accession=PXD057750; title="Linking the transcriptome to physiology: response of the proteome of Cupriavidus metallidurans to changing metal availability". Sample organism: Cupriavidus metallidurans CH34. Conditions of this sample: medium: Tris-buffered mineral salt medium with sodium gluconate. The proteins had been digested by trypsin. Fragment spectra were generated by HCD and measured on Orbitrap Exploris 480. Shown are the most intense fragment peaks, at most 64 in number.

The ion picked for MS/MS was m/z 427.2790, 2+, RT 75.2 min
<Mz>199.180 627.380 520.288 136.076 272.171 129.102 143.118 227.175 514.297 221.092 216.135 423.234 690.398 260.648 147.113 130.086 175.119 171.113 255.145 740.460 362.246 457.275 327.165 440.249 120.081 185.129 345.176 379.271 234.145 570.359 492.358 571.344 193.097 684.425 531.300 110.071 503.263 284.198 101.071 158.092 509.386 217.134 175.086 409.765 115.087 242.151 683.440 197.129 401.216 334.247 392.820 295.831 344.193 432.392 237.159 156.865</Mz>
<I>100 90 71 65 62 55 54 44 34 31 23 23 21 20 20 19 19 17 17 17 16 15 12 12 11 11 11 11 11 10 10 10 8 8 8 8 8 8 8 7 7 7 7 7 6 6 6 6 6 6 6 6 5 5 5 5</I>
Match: LLLIEPR (secure, 99%)
Modifications: none; Chemical formula: C40H72N10O10; Precursor error: +0.2 ppm; Backbone bonds with an ion: 6 of 6; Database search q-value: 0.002; Observed mass: 852.543 Da
Fragment ions:
- 199.180: a2
- 627.380: y5
- 272.171: y2
- 227.175: b2
- 514.297: y4
- 175.119: y1
- 255.145: y2-NH3
- 740.460: y6
- 158.092: y1-NH3
- 401.216: y3